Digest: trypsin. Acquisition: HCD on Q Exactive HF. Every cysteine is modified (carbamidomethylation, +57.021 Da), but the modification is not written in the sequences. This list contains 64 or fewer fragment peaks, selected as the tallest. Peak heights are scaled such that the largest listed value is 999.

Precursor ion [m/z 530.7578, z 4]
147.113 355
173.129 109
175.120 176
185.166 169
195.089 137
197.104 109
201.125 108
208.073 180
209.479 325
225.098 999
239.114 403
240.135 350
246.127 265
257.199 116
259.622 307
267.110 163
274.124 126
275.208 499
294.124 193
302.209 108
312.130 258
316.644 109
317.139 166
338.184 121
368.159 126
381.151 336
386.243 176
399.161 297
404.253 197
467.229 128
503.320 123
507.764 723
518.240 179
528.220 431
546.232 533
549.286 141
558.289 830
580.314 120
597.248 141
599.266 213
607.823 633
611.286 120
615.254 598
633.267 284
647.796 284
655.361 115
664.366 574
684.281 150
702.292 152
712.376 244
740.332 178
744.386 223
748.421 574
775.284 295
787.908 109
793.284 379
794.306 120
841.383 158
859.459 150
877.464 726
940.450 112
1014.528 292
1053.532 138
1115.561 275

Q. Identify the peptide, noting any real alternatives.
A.
  SHSSFSCLVTHEGSTVEKK	very strong, 99%

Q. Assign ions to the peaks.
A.
147.113 y(1)
173.129 int(VT-CO)
197.104 a(2)
201.125 int(VT)
225.098 b(2)
239.114 int(TH)
246.127 int(CL-CO)
257.199 y(2)-H2O
267.110 int(HE)
274.124 int(CL)
275.208 y(2)
312.130 b(3)
317.139 b(6) 2+
338.184 int(VTH)
368.159 int(THE)
381.151 b(4)-H2O
386.243 y(3)-H2O
399.161 b(4)
404.253 y(3)
467.229 int(VTHE)
503.320 y(4)
507.764 y(9) 2+
518.240 a(5)
528.220 b(5)-H2O
546.232 b(5)
549.286 y(10)-H2O 2+
558.289 y(10) 2+
607.823 y(11) 2+
615.254 b(6)-H2O
633.267 b(6)
655.361 y(12)-H2O 2+
664.366 y(12) 2+
744.386 y(13) 2+
748.421 y(7)
775.284 b(7)-H2O
859.459 y(8)-H2O
877.464 y(8)
1014.528 y(9)
1115.561 y(10)